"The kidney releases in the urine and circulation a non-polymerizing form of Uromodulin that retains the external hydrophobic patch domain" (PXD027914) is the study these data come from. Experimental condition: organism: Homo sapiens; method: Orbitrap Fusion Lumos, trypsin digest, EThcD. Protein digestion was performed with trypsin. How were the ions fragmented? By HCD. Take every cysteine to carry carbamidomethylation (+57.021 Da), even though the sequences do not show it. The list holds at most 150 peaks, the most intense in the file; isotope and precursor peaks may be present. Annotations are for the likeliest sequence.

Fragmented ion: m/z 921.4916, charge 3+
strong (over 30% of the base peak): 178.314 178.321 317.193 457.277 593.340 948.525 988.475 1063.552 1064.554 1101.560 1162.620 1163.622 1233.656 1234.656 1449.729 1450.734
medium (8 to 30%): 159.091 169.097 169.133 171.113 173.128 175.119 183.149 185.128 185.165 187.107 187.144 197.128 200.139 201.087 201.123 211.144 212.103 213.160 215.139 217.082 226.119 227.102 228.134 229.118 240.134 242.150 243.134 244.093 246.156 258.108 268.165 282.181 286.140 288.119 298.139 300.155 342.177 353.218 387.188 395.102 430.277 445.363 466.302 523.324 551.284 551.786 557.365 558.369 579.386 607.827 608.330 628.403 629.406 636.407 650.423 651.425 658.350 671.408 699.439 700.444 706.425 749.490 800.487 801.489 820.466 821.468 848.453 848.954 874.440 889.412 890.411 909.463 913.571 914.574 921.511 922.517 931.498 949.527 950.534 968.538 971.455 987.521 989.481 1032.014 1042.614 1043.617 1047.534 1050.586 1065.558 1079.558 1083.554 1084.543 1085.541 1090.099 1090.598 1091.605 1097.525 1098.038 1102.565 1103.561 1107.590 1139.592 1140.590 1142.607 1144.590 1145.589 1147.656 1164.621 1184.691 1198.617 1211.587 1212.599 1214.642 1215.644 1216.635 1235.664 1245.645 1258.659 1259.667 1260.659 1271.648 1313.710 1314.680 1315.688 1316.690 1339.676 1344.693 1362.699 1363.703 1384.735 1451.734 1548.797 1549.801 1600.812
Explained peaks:
  175.119 y1
  246.156 y2
  317.193 y3
  430.277 y4
  593.340 y5
  706.425 y6
  820.466 y7
  948.525 y8
  1063.552 y9
  1162.620 y10
  1233.656 y11
  1362.699 y12
  1449.729 y13
  1548.797 y14
  228.134 b2
  342.177 b3
  889.412 b8
  988.475 b9
  1101.560 b10
  1214.642 b11
  1313.710 b12
  1600.812 b15
  931.498 y8-NH3
  1344.693 y12-H2O
  971.455 b9-NH3
  1083.554 b10-H2O
  1084.543 b10-NH3
  200.139 a2
  169.097 int VS-H2O
  171.113 int AV
  173.128 int SL-CO
  185.128 int LA
  185.165 int VL-CO
  187.107 int VS
  187.144 int LT-CO
  197.128 int LT-H2O
  201.087 int EA
  201.123 int SL
  213.160 int VL
  215.139 int LT
  217.082 int TD
  244.093 int DQ
  286.140 int AVD
  288.119 int SEA
  300.155 int EAV
  387.188 int VSEA
  821.468 y7+i
  890.411 b8+i
  949.527 y8+i
  950.534 y8+2i
  989.481 b9+i
  1064.554 y9+i
  1065.558 y9+2i
  1085.541 b10-NH3+i
  1102.565 b10+i
  1103.561 b10+2i
  1163.622 y10+i
  1164.621 y10+2i
  1215.644 b11+i
  1234.656 y11+i
  1235.664 y11+2i
  1363.703 y12+i
  1450.734 y13+i
  1451.734 y13+2i
  1549.801 y14+i
Candidate sequences:
1. LNNMSLTDVLIVSEAVDQNLYLAAR - 0.90
Error: +7.6 ppm; Residues whose order the peaks leave open: L1-N2, M4-D8